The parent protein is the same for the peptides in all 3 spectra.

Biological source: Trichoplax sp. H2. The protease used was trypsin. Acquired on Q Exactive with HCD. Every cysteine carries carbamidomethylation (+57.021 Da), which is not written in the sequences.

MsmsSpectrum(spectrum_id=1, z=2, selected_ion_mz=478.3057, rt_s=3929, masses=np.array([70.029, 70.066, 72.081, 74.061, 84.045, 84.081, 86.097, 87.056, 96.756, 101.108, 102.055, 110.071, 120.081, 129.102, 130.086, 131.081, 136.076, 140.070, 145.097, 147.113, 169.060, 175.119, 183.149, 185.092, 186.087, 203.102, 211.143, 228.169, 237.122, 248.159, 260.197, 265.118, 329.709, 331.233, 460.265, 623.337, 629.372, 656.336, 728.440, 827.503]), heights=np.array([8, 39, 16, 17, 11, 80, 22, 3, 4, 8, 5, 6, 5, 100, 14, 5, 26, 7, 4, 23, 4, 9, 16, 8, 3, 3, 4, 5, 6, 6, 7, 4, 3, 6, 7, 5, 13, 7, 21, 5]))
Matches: {"KVVGGNLLR": "99%"}
Peak labels: 84.081 -> imm(K-NH3); 86.097 -> imm(L/I); 728.440 -> y7+; 72.081 -> imm(V); 629.372 -> y6+; 175.119 -> y1+; 101.108 -> a1+; 827.503 -> y8+; 228.169 -> b2+; 211.143 -> b2-NH3+; 87.056 -> imm(N)

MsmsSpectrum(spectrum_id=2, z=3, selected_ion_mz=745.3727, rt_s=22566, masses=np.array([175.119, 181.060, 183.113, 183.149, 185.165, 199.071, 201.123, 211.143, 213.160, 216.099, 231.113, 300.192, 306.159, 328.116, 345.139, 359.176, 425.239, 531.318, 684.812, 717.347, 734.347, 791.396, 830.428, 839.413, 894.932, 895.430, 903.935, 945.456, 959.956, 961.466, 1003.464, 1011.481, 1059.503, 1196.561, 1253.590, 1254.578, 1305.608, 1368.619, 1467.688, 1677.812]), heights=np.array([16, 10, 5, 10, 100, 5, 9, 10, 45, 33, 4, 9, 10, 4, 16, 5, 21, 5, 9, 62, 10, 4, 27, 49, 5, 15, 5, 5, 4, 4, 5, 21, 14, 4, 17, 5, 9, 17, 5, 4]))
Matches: {"VLSQEPLVDGHNDLPWQMR": "99%"}
Peak labels: 185.165 -> a2+; 717.347 -> y5+; 839.413 -> y14++; 213.160 -> b2+; 216.099 -> int(SQ); 830.428 -> y6+; 425.239 -> int(PLVD); 1011.481 -> y17++; 1253.590 -> y10+; 1368.619 -> y11+; 345.139 -> int(SQE); 175.119 -> y1+; 895.430 -> y15-NH3++; 1059.503 -> y8+; 211.143 -> int(PL); 183.149 -> int(PL-CO); 306.159 -> y2+; 734.347 -> y12++; 300.192 -> b3+; 684.812 -> y11++; 201.123 -> int(LS); 894.932 -> y15-H2O++; 183.113 -> int(LS-H2O); 359.176 -> y5++; 945.456 -> y7+; 1467.688 -> y12+; 903.935 -> y15++; 1677.812 -> y14+; 1196.561 -> y9+

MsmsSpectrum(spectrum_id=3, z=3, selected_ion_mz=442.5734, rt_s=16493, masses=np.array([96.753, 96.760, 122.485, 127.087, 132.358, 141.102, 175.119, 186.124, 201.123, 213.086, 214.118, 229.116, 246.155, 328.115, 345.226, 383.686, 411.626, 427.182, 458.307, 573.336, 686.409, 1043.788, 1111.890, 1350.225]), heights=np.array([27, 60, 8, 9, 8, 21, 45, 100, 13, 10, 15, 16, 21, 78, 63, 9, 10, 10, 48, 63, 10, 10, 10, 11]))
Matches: {"NVPDDVLDLVAR": "99%"}
Peak labels: 186.124 -> a2+; 328.115 -> int(PDD); 573.336 -> y5+; 345.226 -> y3+; 458.307 -> y4+; 175.119 -> y1+; 246.155 -> y2+; 229.116 -> int(LD); 214.118 -> b2+; 201.123 -> int(LD-CO); 427.182 -> int(VPDD); 213.086 -> int(PD)

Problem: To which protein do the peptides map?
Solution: Dipeptidase (TRIADDRAFT_37552, B3RVF5, Trichoplax adhaerens).

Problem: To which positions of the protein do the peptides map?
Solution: VLSQEPLVDGHNDLPWQMR (13-31), NVPDDVLDLVAR (231-242), KVVGGNLLR (325-333).

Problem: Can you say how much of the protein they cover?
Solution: Sequence coverage is 11% (40 of 371 residues).